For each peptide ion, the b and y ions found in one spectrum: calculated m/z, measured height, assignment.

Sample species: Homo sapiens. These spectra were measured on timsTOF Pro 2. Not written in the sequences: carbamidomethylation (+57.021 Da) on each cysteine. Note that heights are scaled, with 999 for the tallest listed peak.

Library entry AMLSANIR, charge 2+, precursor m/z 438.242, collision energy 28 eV
(673.399,999) (y6)
(560.315,780) (y5)
(402.246,293) (y3)
(288.203,214) (y2)
(473.283,189) (y4)
(804.440,92) (y7)
(403.201,82) (b4)

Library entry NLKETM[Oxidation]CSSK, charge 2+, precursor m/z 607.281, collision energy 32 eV
(628.243,999) (y5)
(986.428,756) (y8)
(729.291,679) (y6)
(485.272,628) (b4)
(481.208,538) (y4)
(356.229,525) (b3)
(321.177,333) (y3)
(586.320,295) (b5)
(858.333,128) (y7)

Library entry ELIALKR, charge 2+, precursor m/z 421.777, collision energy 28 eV
(487.335,999) (y4)
(356.218,872) (b3)
(416.298,872) (y3)
(600.419,661) (y5)
(243.134,633) (b2)
(303.214,464) (y2)

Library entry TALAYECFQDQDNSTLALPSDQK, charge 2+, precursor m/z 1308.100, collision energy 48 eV
(477.230,999) (y4)
(574.283,935) (y5)
(758.404,531) (y7)
(649.319,510) (b6)
(390.198,255) (y3)
(687.367,234) (y6)

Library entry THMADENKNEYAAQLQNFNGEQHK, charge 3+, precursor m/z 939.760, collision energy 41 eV
(802.344,999) (b14^2)
(707.347,755) (y12^2)
(712.337,755) (y6)
(585.746,719) (b10^2)
(1290.083,682) (y22^2)
(1110.492,585) (b19^2)
(1342.650,500) (y11)
(859.406,426) (y7)
(799.304,378) (b7)
(598.294,353) (y5)
(541.273,329) (y4)
(667.278,292) (b11^2)
(1224.562,292) (y21^2)
(1170.484,280) (b10)
(1053.471,268) (b18^2)
(1101.507,268) (y9)
(441.191,244) (b4)
(1214.591,244) (y10)
(370.154,122) (b3)
(1139.003,122) (b20^2)
(1189.044,122) (y20^2)

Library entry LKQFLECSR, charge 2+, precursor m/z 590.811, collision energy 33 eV
(939.435,999) (y7)
(811.377,776) (y6)
(370.245,579) (b3)
(664.308,302) (y5)
(551.224,276) (y4)

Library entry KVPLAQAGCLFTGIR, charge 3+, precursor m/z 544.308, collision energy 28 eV
(706.425,999) (y6)
(923.477,976) (y8)
(446.272,694) (y4)
(765.462,670) (b8)
(509.345,635) (b5)
(438.307,599) (b4)
(593.341,599) (y5)
(325.223,470) (b3)
(925.492,353) (b9)
(345.224,294) (y3)
(593.326,282) (b11^2)
(637.403,282) (b6)
(994.514,270) (y9)
(1038.576,270) (b10)
(1193.609,270) (y11)
(866.455,259) (y7)
(1122.572,129) (y10)
(708.440,118) (b7)

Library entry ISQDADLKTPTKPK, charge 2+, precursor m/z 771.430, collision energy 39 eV
(630.273,999) (b6)
(570.361,889) (y5)
(444.209,769) (b4)
(1027.615,599) (y9)
(799.504,519) (y7)
(743.357,480) (b7)
(912.588,460) (y8)
(871.452,450) (b8)
(372.261,400) (y3)
(671.409,300) (y6)
(1298.695,220) (b12)
(1213.679,210) (y11)
(1341.737,100) (y12)

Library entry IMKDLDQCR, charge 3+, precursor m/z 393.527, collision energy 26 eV
(463.208,999) (y3)
(488.254,791) (b4)
(806.346,582) (y6)
(691.319,565) (y5)
(467.724,513) (y7^2)
(578.235,374) (y4)
(934.441,243) (y7)
(335.150,182) (y2)

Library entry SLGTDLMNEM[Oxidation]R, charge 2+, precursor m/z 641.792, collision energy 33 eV
(1082.460,999) (y9)
(1195.545,864) (y10)
(565.240,688) (y4)
(359.193,621) (b4)
(451.197,621) (y3)
(474.219,594) (b5)
(809.364,540) (y6)
(587.304,446) (b6)
(258.145,432) (b3)
(924.391,338) (y7)
(322.154,310) (y2)
(1025.439,310) (y8)
(718.344,283) (b7)
(961.430,283) (b9)
(696.280,162) (y5)

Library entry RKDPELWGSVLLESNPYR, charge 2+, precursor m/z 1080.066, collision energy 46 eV
(285.203,999) (b2)
(636.310,590) (y5)
(400.230,500) (b3)
(739.410,272) (b6)
(1533.806,250) (y13)

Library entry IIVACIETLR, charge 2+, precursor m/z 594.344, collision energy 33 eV
(961.514,999) (y8)
(862.445,836) (y7)
(389.251,781) (y3)
(631.377,781) (y5)
(518.293,590) (y4)
(791.408,572) (y6)
(326.244,463) (b3)
(227.175,390) (b2)
(288.203,354) (y2)
(1074.598,91) (y9)